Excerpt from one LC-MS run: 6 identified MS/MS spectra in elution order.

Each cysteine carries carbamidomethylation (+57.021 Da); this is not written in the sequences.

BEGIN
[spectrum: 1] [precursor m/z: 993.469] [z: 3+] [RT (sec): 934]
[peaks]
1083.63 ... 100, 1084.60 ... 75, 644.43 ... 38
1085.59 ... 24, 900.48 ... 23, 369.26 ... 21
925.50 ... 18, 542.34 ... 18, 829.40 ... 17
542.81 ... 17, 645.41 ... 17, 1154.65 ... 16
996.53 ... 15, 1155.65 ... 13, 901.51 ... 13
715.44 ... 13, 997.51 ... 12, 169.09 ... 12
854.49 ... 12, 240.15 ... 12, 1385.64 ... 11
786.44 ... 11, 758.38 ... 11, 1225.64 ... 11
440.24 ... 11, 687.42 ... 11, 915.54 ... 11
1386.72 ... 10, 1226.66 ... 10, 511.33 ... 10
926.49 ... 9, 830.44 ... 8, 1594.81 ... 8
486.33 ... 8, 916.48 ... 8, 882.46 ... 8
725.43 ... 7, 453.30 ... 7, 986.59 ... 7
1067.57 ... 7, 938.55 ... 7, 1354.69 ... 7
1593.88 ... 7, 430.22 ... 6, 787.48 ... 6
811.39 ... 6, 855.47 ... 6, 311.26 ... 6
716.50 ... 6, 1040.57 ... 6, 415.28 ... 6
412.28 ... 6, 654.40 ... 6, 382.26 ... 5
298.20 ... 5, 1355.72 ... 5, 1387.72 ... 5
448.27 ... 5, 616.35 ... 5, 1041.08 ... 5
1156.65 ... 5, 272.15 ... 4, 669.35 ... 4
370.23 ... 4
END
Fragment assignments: y6 = 644.43, y7 +A = 715.44, y8 +A = 786.44, y9 +E = 915.54, y10 +A = 986.59, y11 +P = 1083.63, y11^2+ = 542.34, y12 +A = 1154.65, y13 +A = 1225.64, y14 +E = 1354.69, y17 +PAA = 1593.88, b5 = 448.27, b7 +PA = 616.35, b8 +A = 687.42, b9 +A = 758.38, b10 +A = 829.40, b10^2+ = 415.28, b11 +A = 900.48, b16 = 1385.64, b5-H2O = 430.22, b8-H2O = 669.35, b10-H2O = 811.39, b11-H2O = 882.46, y6 isotope = 645.41, y7 isotope = 716.50, y8 isotope = 787.48, b10 isotope = 830.44, b11 isotope = 901.51, y9 isotope = 916.48, y11 isotope = 1084.60, y12 isotope = 1155.65, y13 isotope = 1226.66, y14 isotope = 1355.72, b16 isotope = 1386.72, y17 isotope = 1594.81
Best match: SSSDAPAAAAAPTTDAPAAEAAPAEAAPAAEEK
ID confidence: high, 99%
Molecular formula: C124H196N34O51 | Taxon: Nitrosopumilus maritimus | Order not shown by the fragments: S1-A5, P6-A7, P12-A16, P17-A19, P28-K33

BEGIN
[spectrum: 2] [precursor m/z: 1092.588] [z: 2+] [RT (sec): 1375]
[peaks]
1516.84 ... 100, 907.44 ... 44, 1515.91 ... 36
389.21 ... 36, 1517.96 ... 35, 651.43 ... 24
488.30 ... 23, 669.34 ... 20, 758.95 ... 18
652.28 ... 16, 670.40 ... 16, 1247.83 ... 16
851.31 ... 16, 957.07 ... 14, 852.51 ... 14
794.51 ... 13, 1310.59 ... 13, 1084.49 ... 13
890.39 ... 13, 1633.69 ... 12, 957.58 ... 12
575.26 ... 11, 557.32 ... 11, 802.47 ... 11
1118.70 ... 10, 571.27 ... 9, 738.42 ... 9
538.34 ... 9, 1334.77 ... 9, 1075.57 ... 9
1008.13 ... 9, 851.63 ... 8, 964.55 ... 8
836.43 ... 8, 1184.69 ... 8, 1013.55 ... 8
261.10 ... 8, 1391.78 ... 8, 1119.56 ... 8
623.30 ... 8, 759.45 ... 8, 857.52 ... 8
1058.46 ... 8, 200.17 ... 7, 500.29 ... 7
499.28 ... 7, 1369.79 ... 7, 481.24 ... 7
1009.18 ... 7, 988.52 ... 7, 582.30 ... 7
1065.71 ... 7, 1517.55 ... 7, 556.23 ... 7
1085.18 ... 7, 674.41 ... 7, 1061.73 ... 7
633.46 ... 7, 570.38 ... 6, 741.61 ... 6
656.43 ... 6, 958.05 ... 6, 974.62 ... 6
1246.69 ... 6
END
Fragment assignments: y8 = 794.51, y9 +G = 851.63, y10 +I = 964.55, y11 +P = 1061.73, y12 +G = 1118.70, y13 +K = 1246.69, y16 +PGD = 1515.91, y18^2+ +GV = 836.43, b7 = 570.38, b8 +V = 669.34, y6-H2O = 582.30, b8-H2O = 651.43, a9 = 738.42, y12 isotope = 1119.56
Best match: GLSGPTGVPGDKGPIGPPGPIGEK
ID confidence: fairly high, 90%
Molecular formula: C97H158N26O31 | Taxon: Nitrosopumilus maritimus | Order not shown by the fragments: G1-T6, P9-D11, P17-K24

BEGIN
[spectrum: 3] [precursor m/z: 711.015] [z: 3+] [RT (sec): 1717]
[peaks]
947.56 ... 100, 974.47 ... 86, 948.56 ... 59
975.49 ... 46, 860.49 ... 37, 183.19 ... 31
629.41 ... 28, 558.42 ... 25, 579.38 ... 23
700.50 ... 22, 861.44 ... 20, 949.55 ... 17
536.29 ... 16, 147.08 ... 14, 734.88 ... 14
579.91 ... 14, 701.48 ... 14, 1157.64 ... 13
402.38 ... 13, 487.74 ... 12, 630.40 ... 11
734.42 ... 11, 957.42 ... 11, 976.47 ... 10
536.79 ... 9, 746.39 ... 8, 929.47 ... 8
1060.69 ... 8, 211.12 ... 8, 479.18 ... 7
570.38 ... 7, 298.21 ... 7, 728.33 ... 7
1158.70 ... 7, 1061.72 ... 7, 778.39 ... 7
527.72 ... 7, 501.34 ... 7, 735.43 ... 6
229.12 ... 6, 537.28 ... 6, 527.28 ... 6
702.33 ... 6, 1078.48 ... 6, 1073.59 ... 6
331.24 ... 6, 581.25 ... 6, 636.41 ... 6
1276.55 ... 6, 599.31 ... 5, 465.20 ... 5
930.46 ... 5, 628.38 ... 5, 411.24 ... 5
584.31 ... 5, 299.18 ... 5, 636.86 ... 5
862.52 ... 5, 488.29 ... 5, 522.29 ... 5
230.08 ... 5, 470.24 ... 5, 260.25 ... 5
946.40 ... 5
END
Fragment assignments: y1 +K = 147.08, y2 +L = 260.25, y3 +A = 331.24, y5 +VA = 501.34, y6 +G = 558.42, y7 +A = 629.41, y8 +A = 700.50, y9 +C = 860.49, y10 +S = 947.56, y11 +I = 1060.69, y12 +P = 1157.64, y12^2+ = 579.38, b4 = 411.24, b6 +ST = 599.31, b7 +F = 746.39, b10 +GGN = 974.47, b10^2+ = 487.74, b11^2+ +P = 536.29, y10-H2O = 929.47, y12-H2O^2+ = 570.38, b6-H2O = 581.25, b7-H2O = 728.33, b10-NH3 = 957.42, b11-H2O^2+ = 527.28, b16-H2O^2+ = 778.39, a5 = 470.24, y4 or b8^2+ = 402.38, y7 isotope = 630.40, y9 isotope = 861.44, y10-H2O isotope = 930.46, y10 isotope = 948.56, b10 isotope = 975.49, y11 isotope = 1061.72, y12 isotope = 1158.70
Best match: GEHSSTFGGNPISCAAGVAALK
ID confidence: high, 99%
Molecular formula: C90H143N27O31S | Taxon: Nitrosopumilus maritimus | Order not shown by the fragments: G1-S4, S5-T6, G8-N10, V18-A19

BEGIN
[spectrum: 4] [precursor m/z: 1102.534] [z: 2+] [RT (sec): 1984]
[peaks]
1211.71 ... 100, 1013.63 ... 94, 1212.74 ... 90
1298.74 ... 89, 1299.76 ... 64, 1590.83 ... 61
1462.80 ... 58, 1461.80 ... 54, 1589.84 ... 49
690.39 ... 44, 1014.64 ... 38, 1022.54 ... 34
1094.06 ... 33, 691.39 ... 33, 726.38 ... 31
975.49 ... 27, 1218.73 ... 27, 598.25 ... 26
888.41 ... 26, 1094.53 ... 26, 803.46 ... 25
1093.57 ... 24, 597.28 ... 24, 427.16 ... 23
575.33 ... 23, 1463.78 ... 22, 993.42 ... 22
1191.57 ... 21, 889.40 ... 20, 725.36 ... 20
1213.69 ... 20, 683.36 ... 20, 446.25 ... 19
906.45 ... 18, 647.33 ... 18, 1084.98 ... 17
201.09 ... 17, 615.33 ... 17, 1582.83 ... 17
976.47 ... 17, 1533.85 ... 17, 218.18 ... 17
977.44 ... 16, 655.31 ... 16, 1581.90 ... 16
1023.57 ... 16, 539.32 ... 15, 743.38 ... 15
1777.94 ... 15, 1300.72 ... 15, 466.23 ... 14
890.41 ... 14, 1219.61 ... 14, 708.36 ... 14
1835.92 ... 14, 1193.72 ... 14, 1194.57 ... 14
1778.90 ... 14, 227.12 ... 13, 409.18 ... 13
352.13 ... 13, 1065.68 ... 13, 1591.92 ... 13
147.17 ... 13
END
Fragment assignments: y1 +K = 147.17, y2 +A = 218.18, y4 +DL = 446.25, y5 +E = 575.33, y6 +D = 690.39, y7 +I = 803.46, y9 +PI = 1013.63, y11 +PT = 1211.71, y12 +S = 1298.74, y13 +Y = 1461.80, y15 +GA = 1589.84, y17 +GM = 1777.94, b5 = 427.16, b7 +GM = 615.33, b9 +GA = 743.38, b10 +Y = 906.45, b11 +S = 993.42, b13 +PT = 1191.57, y2-NH3 = 201.09, y11-H2O = 1193.72, b4-H2O = 352.13, b5-H2O = 409.18, b6-H2O = 466.23, b7-H2O = 597.28, b7-NH3 = 598.25, b8-NH3 = 655.31, b9-H2O = 725.36, b9-NH3 = 726.38, b10-H2O = 888.41, b11-H2O = 975.49, precursor-H2O^2+ = 1093.57, y9 isotope = 1014.64, y11 isotope = 1212.74, y12 isotope = 1299.76, y13 isotope = 1462.80, y17 isotope = 1778.90
Best match: GPNTGGMGAYSPTPIIDEDLAK
ID confidence: high, 99%
Molecular formula: C95H150N24O34S | Taxon: Nitrosopumilus maritimus | Order not shown by the fragments: G1-G5, G6-M7, G8-A9, P12-T13, P14-I15, D19-L20

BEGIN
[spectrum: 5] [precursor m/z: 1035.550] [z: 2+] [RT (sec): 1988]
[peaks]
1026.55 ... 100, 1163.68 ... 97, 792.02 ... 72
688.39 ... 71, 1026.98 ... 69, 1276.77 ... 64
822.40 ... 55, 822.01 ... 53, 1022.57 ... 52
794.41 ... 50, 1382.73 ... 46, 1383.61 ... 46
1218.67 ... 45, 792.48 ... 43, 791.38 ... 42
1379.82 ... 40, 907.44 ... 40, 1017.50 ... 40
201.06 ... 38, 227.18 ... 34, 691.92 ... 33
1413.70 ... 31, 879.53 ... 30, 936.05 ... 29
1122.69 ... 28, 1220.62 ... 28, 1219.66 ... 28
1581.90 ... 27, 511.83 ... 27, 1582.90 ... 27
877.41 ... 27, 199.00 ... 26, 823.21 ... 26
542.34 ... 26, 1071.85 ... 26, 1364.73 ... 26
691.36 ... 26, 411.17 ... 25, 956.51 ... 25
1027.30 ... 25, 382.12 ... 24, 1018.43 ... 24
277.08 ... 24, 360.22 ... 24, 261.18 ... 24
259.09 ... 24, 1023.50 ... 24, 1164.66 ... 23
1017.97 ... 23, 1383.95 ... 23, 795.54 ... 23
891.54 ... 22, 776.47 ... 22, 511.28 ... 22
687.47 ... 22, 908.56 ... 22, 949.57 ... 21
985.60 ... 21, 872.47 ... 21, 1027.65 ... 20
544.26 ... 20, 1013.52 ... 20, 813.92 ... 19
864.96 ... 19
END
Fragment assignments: y6 = 688.39, y11 = 1163.68, y12 +I = 1276.77, y13 +H = 1413.70, y15^2+ +TQ = 822.40, b2 +EA = 201.06, b8 = 794.41, b9 +I = 907.44, b12 +GAS = 1122.69, b14 +FL = 1382.73, b14^2+ = 691.92, b5-NH3 = 411.17, b6-H2O = 511.28, b8-H2O = 776.47, b11-H2O = 1017.50, b14-H2O = 1364.73, a9 = 879.53, precursor-H2O^2+ = 1026.55, b8 isotope = 795.54, b9 isotope = 908.56, y11 isotope = 1164.66, b14 isotope = 1383.61
Best match: EAGGITQHIGASFLPTETIK
ID confidence: fairly high, 90%
Molecular formula: C92H148N24O30 | Taxon: Nitrosopumilus maritimus | Order not shown by the fragments: E1-A2, G3-I5, T6-Q7, G10-S12, F13-L14, P15-K20

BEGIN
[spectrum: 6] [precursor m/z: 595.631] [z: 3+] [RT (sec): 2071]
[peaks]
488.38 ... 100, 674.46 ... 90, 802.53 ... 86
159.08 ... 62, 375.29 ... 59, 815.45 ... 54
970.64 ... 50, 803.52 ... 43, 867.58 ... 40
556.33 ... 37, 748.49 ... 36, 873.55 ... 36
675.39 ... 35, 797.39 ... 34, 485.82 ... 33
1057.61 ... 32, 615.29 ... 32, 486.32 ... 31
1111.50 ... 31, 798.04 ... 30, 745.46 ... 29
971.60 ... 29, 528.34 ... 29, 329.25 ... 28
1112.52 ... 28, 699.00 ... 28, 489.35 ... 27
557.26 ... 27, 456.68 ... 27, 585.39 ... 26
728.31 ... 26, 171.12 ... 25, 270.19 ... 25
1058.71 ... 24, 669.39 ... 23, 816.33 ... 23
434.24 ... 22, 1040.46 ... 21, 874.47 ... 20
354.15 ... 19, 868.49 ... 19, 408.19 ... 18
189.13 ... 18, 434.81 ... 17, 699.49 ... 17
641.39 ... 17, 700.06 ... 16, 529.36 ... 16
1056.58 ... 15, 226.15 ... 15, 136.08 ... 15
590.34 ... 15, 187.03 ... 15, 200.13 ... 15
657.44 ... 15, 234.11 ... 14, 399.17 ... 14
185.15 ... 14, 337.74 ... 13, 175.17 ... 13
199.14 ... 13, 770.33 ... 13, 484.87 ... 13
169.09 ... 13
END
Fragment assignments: y1 +R = 175.17, y3 +SL = 375.29, y4 +L = 488.38, y5 +W = 674.46, y5^2+ = 337.74, y6 +A = 745.46, y7 +G = 802.53, y8 +A = 873.55, y9 +P = 970.64, y9^2+ = 485.82, y10 +S = 1057.61, b5 = 615.29, b6 +I = 728.31, b7 +S = 815.45, b7^2+ = 408.19, b8^2+ +P = 456.68, b10 +AG = 1040.46, b11 +A = 1111.50, b11^2+ = 556.33, y5-NH3 = 657.44, a2 = 234.11, imm. W = 159.08, y4 isotope = 489.35, y5 isotope = 675.39, y7 isotope = 803.52, b7 isotope = 816.33, y8 isotope = 874.47, y9 isotope = 971.60, y10 isotope = 1058.71, b11 isotope = 1112.52
Best match: CTTDHISPAGAWLSLR
ID confidence: high, 99%
Molecular formula: C77H121N23O24S | Taxon: Nitrosopumilus maritimus | Order not shown by the fragments: C1-H5, S14-L15

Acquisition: Species: Nitrosopumilus maritimus SCM1. Peptides were generated by digestion with trypsin. Which instrument? Orbitrap Fusion. Low-resolution MS/MS; allow 0.5 m/z on fragment masses.